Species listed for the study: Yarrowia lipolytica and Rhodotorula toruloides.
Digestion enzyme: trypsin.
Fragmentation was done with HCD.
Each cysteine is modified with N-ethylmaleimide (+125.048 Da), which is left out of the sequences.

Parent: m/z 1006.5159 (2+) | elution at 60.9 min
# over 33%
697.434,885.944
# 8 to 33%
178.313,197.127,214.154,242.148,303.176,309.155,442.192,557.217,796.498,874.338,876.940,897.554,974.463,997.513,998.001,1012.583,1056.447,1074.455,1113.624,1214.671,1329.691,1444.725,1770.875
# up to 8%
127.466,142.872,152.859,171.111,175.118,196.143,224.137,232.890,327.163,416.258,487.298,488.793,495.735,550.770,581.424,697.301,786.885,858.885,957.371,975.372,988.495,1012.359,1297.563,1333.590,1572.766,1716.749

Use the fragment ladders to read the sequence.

The precursor's neutral mass is 2011.017 Da, given m/z 1006.5159 and charge 2+.

Series: y; read from: C-terminus; start: water plus a proton (19.018):
y1 175.118: +156.100 = R
y2 303.176: +128.058 = Q
y3 416.258: +113.082 = L/I
y4 487.298: +71.040 = A
y6 697.434: +210.136 = possibly L/I + P (order not shown)
y7 796.498: +99.064 = V
y8 897.554: +101.056 = T
y9 1012.583: +115.029 = D
y10 1113.624: +101.041 = T
y11 1214.671: +101.047 = T
y12 1329.691: +115.020 = D
y13 1444.725: +115.034 = D
y14 1572.766: +128.041 = Q
y16 1770.875: +198.109 = possibly P + T (order not shown)
Mass difference, last y ion to MH+: 241.15 = possibly L/I + Q (order not shown)

Sequence with mass gaps: <241.15><198.109>QDDTTDTV<210.136>ALQR. Any L could be I.

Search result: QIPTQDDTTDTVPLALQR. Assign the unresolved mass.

241.15: QI, 241.143 by calculation
198.109: PT, 198.100 by calculation
210.136: PL, 210.137 by calculation
Whole peptide: calculated 2011.022 Da, measured 2011.017.

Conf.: 99%
Fragment matches:
mz,ion
175.12,y1
197.13,VP internal
214.15,a2
224.14,b2-H2O
242.15,b2
303.18,y2
309.16,PTQ-H2O internal
327.16,PTQ internal
416.26,y3
442.19,PTQD internal
487.30,y4
557.22,PTQDD internal
697.43,y6
786.89,y14++
796.50,y7
876.94,y16-H2O++
885.94,y16++
897.55,y8
997.51,p-H2O++
998.00,p-NH3++
1012.58,y9
1113.62,y10
1214.67,y11
1329.69,y12
1444.73,y13
1572.77,y14
1770.88,y16